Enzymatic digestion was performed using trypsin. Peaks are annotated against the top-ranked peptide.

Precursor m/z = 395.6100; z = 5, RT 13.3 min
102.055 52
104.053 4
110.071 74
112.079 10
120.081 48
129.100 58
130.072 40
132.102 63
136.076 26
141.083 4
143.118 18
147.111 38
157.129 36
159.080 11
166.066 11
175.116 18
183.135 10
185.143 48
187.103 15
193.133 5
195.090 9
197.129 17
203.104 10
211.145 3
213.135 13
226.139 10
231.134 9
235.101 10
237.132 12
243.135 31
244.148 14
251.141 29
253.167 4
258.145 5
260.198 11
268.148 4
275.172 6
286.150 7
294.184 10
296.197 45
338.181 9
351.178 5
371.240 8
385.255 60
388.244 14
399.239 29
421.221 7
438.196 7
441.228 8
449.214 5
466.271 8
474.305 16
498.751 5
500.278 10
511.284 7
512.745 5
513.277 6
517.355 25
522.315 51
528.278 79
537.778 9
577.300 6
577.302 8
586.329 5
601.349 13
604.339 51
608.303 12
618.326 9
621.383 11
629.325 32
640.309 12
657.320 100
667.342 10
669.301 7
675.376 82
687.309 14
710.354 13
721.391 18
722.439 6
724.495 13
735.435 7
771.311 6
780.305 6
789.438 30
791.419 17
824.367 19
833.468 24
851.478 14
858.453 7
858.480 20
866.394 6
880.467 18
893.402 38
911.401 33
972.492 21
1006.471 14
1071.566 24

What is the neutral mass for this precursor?
(m/z − 1.00728) × 5 = 1973.014 Da.

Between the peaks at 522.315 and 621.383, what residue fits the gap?
gap=99.068; residue=valine (V); residue mass=99.068

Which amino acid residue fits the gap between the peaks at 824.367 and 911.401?
The observed gap, 87.034, agrees with the residue mass of serine (S), 87.032.

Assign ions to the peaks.
175.116: y1; 385.255: y3; 193.133: y3 2+; 522.315: y4; 621.383: y5; 722.439: y6; 851.478: y7; 338.181: b3; 687.309: b6; 824.367: b7; 911.401: b8; 512.745: b9 2+; 833.468: y7-H2O; 669.301: b6-H2O; 1006.471: b9-H2O; 102.055: imm(E); 110.071: imm(H); 136.076: imm(Y)

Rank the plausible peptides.
LHSYEGHSLVETVHPIR
Certainty: 0.99

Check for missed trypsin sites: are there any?
No site was missed.

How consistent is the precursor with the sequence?
Using the theoretical m/z of 395.6097, one obtains an error of +0.9 ppm.

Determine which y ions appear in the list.
y1, y3, y4, y5, y6 and y7.